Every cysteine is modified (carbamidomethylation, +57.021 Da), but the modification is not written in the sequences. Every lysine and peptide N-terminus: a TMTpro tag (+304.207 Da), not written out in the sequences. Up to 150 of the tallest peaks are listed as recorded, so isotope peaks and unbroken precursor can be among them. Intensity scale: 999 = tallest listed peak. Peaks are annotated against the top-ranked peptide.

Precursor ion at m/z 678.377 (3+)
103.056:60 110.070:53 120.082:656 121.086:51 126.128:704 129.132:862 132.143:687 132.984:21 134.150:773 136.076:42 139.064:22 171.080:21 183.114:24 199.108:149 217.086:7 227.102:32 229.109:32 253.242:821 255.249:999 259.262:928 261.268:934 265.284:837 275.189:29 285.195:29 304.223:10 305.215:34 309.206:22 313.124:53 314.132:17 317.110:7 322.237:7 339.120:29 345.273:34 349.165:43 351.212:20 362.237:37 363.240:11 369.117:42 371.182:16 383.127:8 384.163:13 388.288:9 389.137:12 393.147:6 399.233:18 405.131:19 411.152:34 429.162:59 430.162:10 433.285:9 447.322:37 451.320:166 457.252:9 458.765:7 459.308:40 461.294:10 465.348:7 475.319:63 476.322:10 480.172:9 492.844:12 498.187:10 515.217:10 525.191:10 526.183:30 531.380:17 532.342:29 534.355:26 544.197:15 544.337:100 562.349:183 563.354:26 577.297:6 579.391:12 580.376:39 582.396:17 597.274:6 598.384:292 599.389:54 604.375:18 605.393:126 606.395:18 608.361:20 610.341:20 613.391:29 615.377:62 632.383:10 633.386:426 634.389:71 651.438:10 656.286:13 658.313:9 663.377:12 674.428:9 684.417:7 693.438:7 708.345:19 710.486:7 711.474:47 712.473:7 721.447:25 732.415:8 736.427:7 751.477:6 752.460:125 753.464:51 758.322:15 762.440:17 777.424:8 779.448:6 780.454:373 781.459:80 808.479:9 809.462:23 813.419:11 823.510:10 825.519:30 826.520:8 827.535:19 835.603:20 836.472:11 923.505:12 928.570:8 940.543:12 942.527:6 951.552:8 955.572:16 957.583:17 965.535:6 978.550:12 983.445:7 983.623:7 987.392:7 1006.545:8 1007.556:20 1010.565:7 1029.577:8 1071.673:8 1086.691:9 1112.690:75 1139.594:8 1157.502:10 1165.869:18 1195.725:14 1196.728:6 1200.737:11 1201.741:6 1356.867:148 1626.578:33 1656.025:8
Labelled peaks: [(451.320, "y1 +K"), (598.384, "y2 +F"), (711.474, "y3 +L"), (825.519, "y4 +N"), (940.543, "y5 +D"), (362.237, "b1 +G"), (475.319, "b2 +I"), (562.349, "b3 +S"), (633.386, "b4 +A"), (780.454, "b5 +F"), (1006.545, "b7 +PE"), (580.376, "y2-H2O"), (808.479, "y4-NH3"), (923.505, "y5-NH3"), (1010.565, "y6-NH3"), (1139.594, "y7-NH3"), (544.337, "b3-H2O"), (615.377, "b4-H2O"), (762.440, "b5-H2O"), (447.322, "a2"), (534.355, "a3"), (605.393, "a4"), (752.460, "a5"), (314.132, "int PES"), (317.110, "int SDN"), (429.162, "int PESD"), (656.286, "int PESDNL"), (120.082, "Imm-F"), (305.215, "intact tag"), (126.128, "reporter"), (129.132, "reporter"), (132.143, "reporter"), (134.150, "reporter"), (121.086, "Imm-F+i"), (363.240, "b1+i"), (430.162, "int PESD+i"), (476.322, "b2+i"), (563.354, "b3+i"), (599.389, "y2+i"), (606.395, "a4+i"), (634.389, "b4+i"), (712.473, "y3+i"), (753.464, "a5+i"), (781.459, "b5+i"), (826.520, "y4+i")]
Call: GISAFPESDNLFK
Posterior probability: 0.99
Next best: none close
Modified residues: only the fixed ones | Calculated monoisotopic mass: 2032.1126 Da | Explained intensity: 50% | Backbone bonds with an ion: 11 of 12 | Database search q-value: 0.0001 | Order taken from the database: P6-E7

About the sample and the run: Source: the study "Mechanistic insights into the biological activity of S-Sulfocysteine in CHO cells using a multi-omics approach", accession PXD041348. The sample is from Cricetulus griseus. Sample conditions: run type: fraction series; strain: CHO-K1 GS; material: cells; extract: tryptic peptides, high pH reversed-phase fraction; fraction: fraction 3. Proteins were cut into peptides with trypsin. Instrument: timsTOF Pro.